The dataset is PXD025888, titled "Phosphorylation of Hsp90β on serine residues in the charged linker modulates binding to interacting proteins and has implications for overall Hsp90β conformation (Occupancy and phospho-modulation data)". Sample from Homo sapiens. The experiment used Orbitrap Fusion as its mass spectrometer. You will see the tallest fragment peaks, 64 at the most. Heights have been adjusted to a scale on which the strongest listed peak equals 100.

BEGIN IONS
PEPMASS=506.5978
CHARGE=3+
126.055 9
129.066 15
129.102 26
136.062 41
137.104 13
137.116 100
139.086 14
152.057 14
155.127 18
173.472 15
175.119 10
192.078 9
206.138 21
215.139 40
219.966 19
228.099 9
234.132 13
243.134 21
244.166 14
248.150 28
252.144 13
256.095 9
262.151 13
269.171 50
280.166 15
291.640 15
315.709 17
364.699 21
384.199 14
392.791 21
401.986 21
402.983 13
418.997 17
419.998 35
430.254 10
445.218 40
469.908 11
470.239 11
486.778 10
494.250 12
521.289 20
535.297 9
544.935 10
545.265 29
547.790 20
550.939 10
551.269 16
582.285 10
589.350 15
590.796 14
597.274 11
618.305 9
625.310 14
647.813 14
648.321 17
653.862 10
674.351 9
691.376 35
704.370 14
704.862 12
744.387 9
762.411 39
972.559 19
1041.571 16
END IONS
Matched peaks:
y1 +K[+8.0142] 155.127
y2 +N 269.171
y3 +D 384.199
y6 +GNK[+8.0142] 691.376
y7 +A 762.411
y9 +PL 972.559
y9²⁺ 486.778
b2 +LE 243.134
b11²⁺ 625.310
y1-H2O 137.116
y2-NH3 252.144
y6-NH3 674.351
y10-H3PO4 1041.571
y10-H3PO4²⁺ 521.289
y11-H3PO4²⁺ 589.350
y12-H3PO4²⁺ 653.862
a2 215.139
Call: LEK[+8.0142]S[+79.9663]PLAGNK[+8.0142]DNK[+8.0142] (0.99)
Chemical formula: C42[13C]18H105N12[15N]6O24P
Mass error: +0.2 ppm
Bonds covered: 7 of 12
From protein: Lysine-specific demethylase PHF2 (PHF2, O75151)
Location: 622-634
Neutral mass: 1516.772 Da
Residues the ladder does not order: L1-E2, K3-S4, P5-L6, G8-K10